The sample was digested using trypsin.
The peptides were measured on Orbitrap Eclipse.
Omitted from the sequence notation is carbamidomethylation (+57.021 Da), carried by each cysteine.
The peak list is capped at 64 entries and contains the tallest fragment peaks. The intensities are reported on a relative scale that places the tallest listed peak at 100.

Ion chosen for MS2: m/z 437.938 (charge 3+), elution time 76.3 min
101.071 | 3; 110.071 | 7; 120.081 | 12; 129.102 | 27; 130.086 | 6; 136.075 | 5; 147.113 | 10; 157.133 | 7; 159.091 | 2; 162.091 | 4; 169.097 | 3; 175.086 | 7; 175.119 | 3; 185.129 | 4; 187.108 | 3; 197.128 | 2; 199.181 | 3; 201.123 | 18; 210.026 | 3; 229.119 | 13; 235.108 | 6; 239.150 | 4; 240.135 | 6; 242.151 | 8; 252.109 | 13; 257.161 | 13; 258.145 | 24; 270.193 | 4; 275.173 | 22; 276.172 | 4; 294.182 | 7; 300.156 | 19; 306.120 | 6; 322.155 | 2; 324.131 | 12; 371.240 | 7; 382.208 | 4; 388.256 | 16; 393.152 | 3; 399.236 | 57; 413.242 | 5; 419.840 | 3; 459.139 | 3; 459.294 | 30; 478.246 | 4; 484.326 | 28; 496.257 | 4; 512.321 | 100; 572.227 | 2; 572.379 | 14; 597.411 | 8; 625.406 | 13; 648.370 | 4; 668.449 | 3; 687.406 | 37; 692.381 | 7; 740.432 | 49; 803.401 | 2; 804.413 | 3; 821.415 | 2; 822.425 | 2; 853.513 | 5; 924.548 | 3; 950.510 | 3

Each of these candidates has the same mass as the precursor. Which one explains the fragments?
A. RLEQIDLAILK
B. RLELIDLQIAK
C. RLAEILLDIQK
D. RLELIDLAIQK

D fits best. Matched b and y fragment ions: 3 for A, 10 for B, 5 for C and 13 for D.

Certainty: almost certain
Fragment ions: Q immonium (101.071) | y1-H2O+ (129.102) | y1-NH3+ (130.086) | y1+ (147.113) | internal LA-CO (157.133) | internal LA (185.129) | internal ID-CO (201.123) | internal ID (229.119) | internal IQ (242.151) | y2-H2O+ (257.161) | y2-NH3+ (258.145) | b2+ (270.193) | y2+ (275.173) | internal DLA (300.156) | a3+ (371.240) | b3-NH3+ (382.208) | y3+ (388.256) | b3+ (399.236) | internal IDLA (413.242) | y4+ (459.294) | a4+ (484.326) | b4+ (512.321) | y5+ (572.379) | a5+ (597.411) | b5+ (625.406) | y6+ (687.406) | b6+ (740.432) | b7+ (853.513) | b8+ (924.548)